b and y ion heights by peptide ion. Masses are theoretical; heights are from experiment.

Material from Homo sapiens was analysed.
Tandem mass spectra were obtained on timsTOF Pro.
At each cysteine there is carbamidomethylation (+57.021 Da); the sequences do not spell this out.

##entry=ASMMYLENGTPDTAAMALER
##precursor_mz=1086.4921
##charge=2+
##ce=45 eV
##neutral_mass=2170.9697
m/z 290.117 intensidad 34 (b3)
m/z 417.246 intensidad 37 (y3)
m/z 488.283 intensidad 76 (y4)
m/z 584.221 intensidad 20 (b5)
m/z 619.323 intensidad 41 (y5)
m/z 697.305 intensidad 46 (b6)
m/z 761.397 intensidad 78 (y7)
m/z 826.347 intensidad 47 (b7)
m/z 862.445 intensidad 33 (y8)
m/z 1074.525 intensidad 100 (y10)
m/z 1098.459 intensidad 72 (b10)
m/z 1232.594 intensidad 41 (y12)
m/z 1346.637 intensidad 77 (y13)
m/z 1475.679 intensidad 24 (y14)

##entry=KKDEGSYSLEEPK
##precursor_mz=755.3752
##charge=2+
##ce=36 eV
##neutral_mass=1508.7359
m/z 244.166 intensidad 83 (y2)
m/z 501.267 intensidad 50 (b4)
m/z 702.367 intensidad 65 (y6)
m/z 865.430 intensidad 100 (y7)
m/z 1008.500 intensidad 80 (b9)
m/z 1137.542 intensidad 53 (b10)
m/z 1138.526 intensidad 7 (y10)
m/z 1253.553 intensidad 52 (y11)
m/z 1266.585 intensidad 19 (b11)

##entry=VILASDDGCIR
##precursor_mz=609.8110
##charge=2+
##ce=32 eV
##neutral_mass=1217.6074
m/z 448.234 intensidad 100 (y3)
m/z 505.255 intensidad 55 (y4)
m/z 599.340 intensidad 32 (b6)
m/z 620.282 intensidad 64 (y5)
m/z 735.309 intensidad 18 (y6)
m/z 822.341 intensidad 97 (y7)
m/z 893.378 intensidad 47 (y8)
m/z 1006.462 intensidad 54 (y9)
m/z 1119.546 intensidad 30 (y10)

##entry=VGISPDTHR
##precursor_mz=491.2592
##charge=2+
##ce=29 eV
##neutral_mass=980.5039
m/z 312.178 intensidad 63 (y2)
m/z 413.226 intensidad 100 (y3)
m/z 528.253 intensidad 80 (y4)
m/z 625.305 intensidad 45 (y5)
m/z 712.337 intensidad 80 (y6)
m/z 807.400 intensidad 73 (b8)
m/z 825.421 intensidad 68 (y7)
m/z 882.443 intensidad 57 (y8)

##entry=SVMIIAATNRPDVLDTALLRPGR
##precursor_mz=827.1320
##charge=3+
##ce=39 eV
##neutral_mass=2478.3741
m/z 431.232 intensidad 70 (b4)
m/z 442.277 intensidad 40 (y8++)
m/z 485.294 intensidad 40 (y4)
m/z 544.316 intensidad 47 (b5)
m/z 556.333 intensidad 100 (y10++)
m/z 598.378 intensidad 59 (y5)
m/z 605.867 intensidad 77 (y11++)
m/z 663.380 intensidad 59 (y12++)
m/z 782.500 intensidad 90 (y7)
m/z 846.979 intensidad 66 (y15++)
m/z 883.547 intensidad 34 (y8)
m/z 897.503 intensidad 83 (y16++)
m/z 901.481 intensidad 52 (b9)
m/z 933.021 intensidad 64 (y17++)
m/z 968.540 intensidad 73 (y18++)
m/z 1025.082 intensidad 28 (y19++)
m/z 1076.101 intensidad 50 (b20++)
m/z 1081.624 intensidad 44 (y20++)
m/z 1147.144 intensidad 44 (y21++)
m/z 1210.727 intensidad 38 (y11)
m/z 1269.662 intensidad 37 (b12)
m/z 1368.730 intensidad 52 (b13)
m/z 1422.806 intensidad 48 (y13)
m/z 1596.841 intensidad 15 (b15)

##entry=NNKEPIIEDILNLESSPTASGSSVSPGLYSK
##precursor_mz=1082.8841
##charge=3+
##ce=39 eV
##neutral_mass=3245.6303
m/z 397.208 intensidad 35 (y3)
m/z 583.283 intensidad 35 (b5)
m/z 664.366 intensidad 100 (y6)
m/z 696.367 intensidad 34 (b6)
m/z 697.370 intensidad 50 (b12++)
m/z 719.365 intensidad 54 (y15++)
m/z 751.398 intensidad 61 (y7)
m/z 753.912 intensidad 31 (b13++)
m/z 806.397 intensidad 63 (y17++)
m/z 809.452 intensidad 31 (b7)
m/z 818.433 intensidad 41 (b14++)
m/z 861.949 intensidad 60 (b15++)
m/z 937.499 intensidad 38 (y9)
m/z 984.481 intensidad 53 (y20++)
m/z 1024.531 intensidad 22 (y10)
m/z 1053.521 intensidad 46 (b9)
m/z 1081.552 intensidad 60 (y11)
m/z 1083.550 intensidad 84 (b20++)
m/z 1112.061 intensidad 42 (b21++)
m/z 1155.079 intensidad 36 (y23++)
m/z 1155.577 intensidad 67 (b22++)
m/z 1166.605 intensidad 23 (b10)
m/z 1168.584 intensidad 11 (y12)
m/z 1219.600 intensidad 47 (y24++)
m/z 1239.622 intensidad 41 (y13)
m/z 1279.689 intensidad 37 (b11)
m/z 1292.143 intensidad 36 (b25++)
m/z 1381.211 intensidad 27 (y27++)
m/z 1425.722 intensidad 34 (b28++)
m/z 1437.722 intensidad 34 (y15)
m/z 1506.816 intensidad 47 (b13)
m/z 1509.780 intensidad 19 (y29++)